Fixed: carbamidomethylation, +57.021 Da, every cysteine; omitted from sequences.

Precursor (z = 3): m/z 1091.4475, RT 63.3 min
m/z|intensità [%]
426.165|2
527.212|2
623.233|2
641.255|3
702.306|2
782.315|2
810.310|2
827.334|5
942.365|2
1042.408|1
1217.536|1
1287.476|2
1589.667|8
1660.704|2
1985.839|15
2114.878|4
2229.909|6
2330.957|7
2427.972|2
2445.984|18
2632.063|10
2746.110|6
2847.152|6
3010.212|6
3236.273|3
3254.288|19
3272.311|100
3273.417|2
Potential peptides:
  FDYTNWDTDEPNNAGEGEDCLHMNAASAK (90%)
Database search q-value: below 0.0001
Protein: C-type mannose-binding lectin (MBL-1, Q8JJ68)
Order not fixed by the main ion series: F1-D2, P11-N13, G15-E16, G17-E18, D19-K29
Explained peaks: {"1217.54": "y(11)", "702.31": "y(13)++", "1589.67": "y(15)", "1660.70": "y(16)", "1985.84": "y(19)", "2114.88": "y(20)", "2229.91": "y(21)", "2330.96": "y(22)", "2445.98": "y(23)", "2632.06": "y(24)", "2746.11": "y(25)", "2847.15": "y(26)", "3010.21": "y(27)", "426.17": "b(3)", "527.21": "b(4)", "641.26": "b(5)", "827.33": "b(6)", "942.37": "b(7)", "1287.48": "b(10)", "2427.97": "y(23)-H2O", "810.31": "b(6)-NH3", "3272.31": "p"}

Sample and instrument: Proteolysis was carried out with trypsin. Instrument | timsTOF Pro.